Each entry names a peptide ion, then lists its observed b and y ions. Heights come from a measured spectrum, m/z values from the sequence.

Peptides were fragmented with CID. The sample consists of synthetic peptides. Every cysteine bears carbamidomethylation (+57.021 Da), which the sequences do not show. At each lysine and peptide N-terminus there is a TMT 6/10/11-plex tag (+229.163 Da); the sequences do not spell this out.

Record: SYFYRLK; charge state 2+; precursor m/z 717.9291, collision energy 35
317.202 ... 410 [b1]
376.276 ... 1000 [y1]
404.766 ... 60 [y4(2+)]
473.753 ... 310 [b5(2+)]
478.300 ... 80 [y5(2+)]
480.266 ... 320 [b2]
489.360 ... 790 [y2]
530.295 ... 50 [b6(2+)]
559.832 ... 160 [y6(2+)]
627.334 ... 450 [b3]
645.461 ... 220 [y3]
790.397 ... 200 [b4]
808.524 ... 310 [y4]
946.498 ... 500 [b5]
955.593 ... 390 [y5]
1059.583 ... 380 [b6]
1118.656 ... 630 [y6]

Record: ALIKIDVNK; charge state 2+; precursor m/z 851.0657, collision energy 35
301.207 ... 120 [b1]
376.276 ... 320 [y1]
414.291 ... 190 [b2]
442.820 ... 10 [b4(2+)]
490.319 ... 150 [y2]
499.362 ... 50 [b5(2+)]
527.375 ... 160 [b3]
556.876 ... 250 [b6(2+)]
587.882 ... 140 [y6(2+)]
589.387 ... 900 [y3]
606.410 ... 30 [b7(2+)]
644.424 ... 90 [y7(2+)]
663.431 ... 80 [b8(2+)]
700.966 ... 290 [y8(2+)]
704.414 ... 320 [y4]
817.498 ... 310 [y5]
884.633 ... 350 [b4]
997.717 ... 210 [b5]
1112.744 ... 1000 [b6]
1174.756 ... 290 [y6]
1211.813 ... 130 [b7]
1287.840 ... 130 [y7]
1325.856 ... 140 [b8]
1400.924 ... 90 [y8]

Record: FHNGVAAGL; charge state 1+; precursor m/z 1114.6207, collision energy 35
377.239 ... 50 [b1]
514.298 ... 160 [b2]
601.330 ... 10 [y7]
628.340 ... 230 [b3]
685.362 ... 270 [b4]
738.389 ... 240 [y8]
784.430 ... 830 [b5]
855.467 ... 830 [b6]
926.505 ... 1000 [b7]
983.526 ... 410 [b8]

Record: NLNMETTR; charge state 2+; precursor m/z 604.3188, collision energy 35
175.119 ... 73 [y1]
276.167 ... 36 [y2]
344.213 ... 200 [b1]
376.174 ... 364 [y6(2+)]
377.214 ... 418 [y3]
432.716 ... 127 [y7(2+)]
457.297 ... 218 [b2]
506.257 ... 91 [y4]
571.340 ... 1000 [b3]
637.297 ... 146 [y5]
702.381 ... 291 [b4]
751.340 ... 146 [y6]
831.423 ... 727 [b5]
864.424 ... 164 [y7]
932.471 ... 218 [b6]
1033.519 ... 182 [b7]

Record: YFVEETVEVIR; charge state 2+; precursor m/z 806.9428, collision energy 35
288.203 ... 20 [y2]
358.719 ... 40 [y6(2+)]
387.271 ... 410 [y3]
393.234 ... 680 [b1]
423.240 ... 20 [y7(2+)]
516.314 ... 80 [y4]
540.302 ... 1000 [b2]
610.830 ... 110 [y10(2+)]
615.382 ... 150 [y5]
639.370 ... 490 [b3]
716.430 ... 580 [y6]
768.413 ... 740 [b4]
845.473 ... 550 [y7]
897.456 ... 640 [b5]
974.515 ... 610 [y8]
998.503 ... 370 [b6]
1073.584 ... 570 [y9]
1097.572 ... 210 [b7]
1220.652 ... 960 [y10]
1226.614 ... 590 [b8]
1325.683 ... 280 [b9]
1438.767 ... 160 [b10]

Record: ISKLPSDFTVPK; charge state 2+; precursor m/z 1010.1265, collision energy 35
343.254 ... 20 [b1]
376.276 ... 120 [y1]
430.286 ... 10 [b2]
473.328 ... 1000 [y2]
572.397 ... 70 [y3]
600.374 ... 80 [b7(2+)]
673.445 ... 50 [y4]
673.908 ... 20 [b8(2+)]
724.432 ... 140 [b9(2+)]
773.966 ... 80 [b10(2+)]
787.544 ... 170 [b3]
795.487 ... 20 [y10(2+)]
820.513 ... 460 [y5]
822.492 ... 20 [b11(2+)]
839.003 ... 80 [y11(2+)]
900.628 ... 390 [b4]
935.540 ... 30 [y6]
997.681 ... 30 [b5]
1084.713 ... 20 [b6]
1119.625 ... 310 [y8]
1199.740 ... 630 [b7]
1232.709 ... 100 [y9]
1346.808 ... 50 [b8]
1447.856 ... 230 [b9]
1546.925 ... 840 [b10]
1589.967 ... 10 [y10]
1643.977 ... 20 [b11]
1676.999 ... 60 [y11]